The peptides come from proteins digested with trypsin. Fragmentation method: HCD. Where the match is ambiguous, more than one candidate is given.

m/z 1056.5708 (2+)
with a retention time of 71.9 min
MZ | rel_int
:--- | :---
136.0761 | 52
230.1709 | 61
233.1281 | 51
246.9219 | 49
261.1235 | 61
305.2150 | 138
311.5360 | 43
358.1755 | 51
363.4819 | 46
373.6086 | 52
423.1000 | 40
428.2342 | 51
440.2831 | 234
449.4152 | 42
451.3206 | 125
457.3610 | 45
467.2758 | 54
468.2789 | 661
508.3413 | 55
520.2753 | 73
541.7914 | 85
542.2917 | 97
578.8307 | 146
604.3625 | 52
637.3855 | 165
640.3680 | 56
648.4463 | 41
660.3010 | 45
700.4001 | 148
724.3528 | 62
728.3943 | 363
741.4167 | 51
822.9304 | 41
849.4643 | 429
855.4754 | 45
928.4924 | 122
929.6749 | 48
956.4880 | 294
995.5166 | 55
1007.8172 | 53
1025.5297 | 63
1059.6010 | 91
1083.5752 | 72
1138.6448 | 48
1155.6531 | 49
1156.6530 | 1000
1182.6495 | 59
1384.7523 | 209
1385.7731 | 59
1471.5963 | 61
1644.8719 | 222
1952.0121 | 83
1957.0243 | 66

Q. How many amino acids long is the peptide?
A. 13 amino acid residues.

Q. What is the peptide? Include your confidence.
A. [TMTpro]-YPYPMPPLPDEGK[TMTpro], 0.99

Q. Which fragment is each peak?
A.
mz,ion
136.0761,imm(Y)
233.1281,int. PY-CO
261.1235,int. PY
305.2150,whole tag
358.1755,int. PYP
440.2831,a(1)
451.3206,y(1)
468.2789,b(1)
508.3413,y(2)
520.2753,int. PPLPD
578.8307,y(8)^2
637.3855,y(3)
700.4001,a(3)
728.3943,b(3)
822.9304,y(12)^2
849.4643,y(5)
928.4924,a(5)
956.4880,b(5)
1059.6010,y(7)
1138.6448,y(8)-H2O
1156.6530,y(8)
1384.7523,y(10)
1644.8719,y(12)

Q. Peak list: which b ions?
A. b1, b3 and b5.

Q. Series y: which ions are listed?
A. y1, y2, y3, y5, y7, y8, y10 and y12.